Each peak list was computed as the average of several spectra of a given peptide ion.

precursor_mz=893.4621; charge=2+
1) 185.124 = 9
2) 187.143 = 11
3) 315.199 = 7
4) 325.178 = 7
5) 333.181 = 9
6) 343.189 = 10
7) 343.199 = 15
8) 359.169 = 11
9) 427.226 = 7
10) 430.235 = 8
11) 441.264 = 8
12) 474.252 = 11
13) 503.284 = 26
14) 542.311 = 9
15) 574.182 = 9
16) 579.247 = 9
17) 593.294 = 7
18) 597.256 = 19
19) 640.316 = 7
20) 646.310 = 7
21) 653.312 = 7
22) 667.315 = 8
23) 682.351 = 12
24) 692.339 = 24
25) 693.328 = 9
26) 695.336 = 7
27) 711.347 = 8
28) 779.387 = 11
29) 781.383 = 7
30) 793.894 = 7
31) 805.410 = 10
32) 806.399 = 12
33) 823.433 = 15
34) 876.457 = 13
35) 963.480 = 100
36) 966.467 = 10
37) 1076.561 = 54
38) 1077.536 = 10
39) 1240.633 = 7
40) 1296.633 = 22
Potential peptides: {"LAGTFGYLAPEYAVTGR": "90%"}
Modifications: none
Chemical formula: C83H124N20O24
Calculated mass: 1784.9097 Da
Cleavages seen: 7 of 16
Peak annotations: y3 333.181; y5 503.284; y9 963.480; y10 1076.561; y12 1296.633; b2 185.124; b4 343.199; b8 823.433; y12-NH3(2+) 640.316; b4-H2O 325.178; b7-H2O 692.339; b8-H2O 805.410; b9-H2O 876.457; a4 315.199

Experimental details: The sample was obtained from Zea mays. Dissociation method: CID.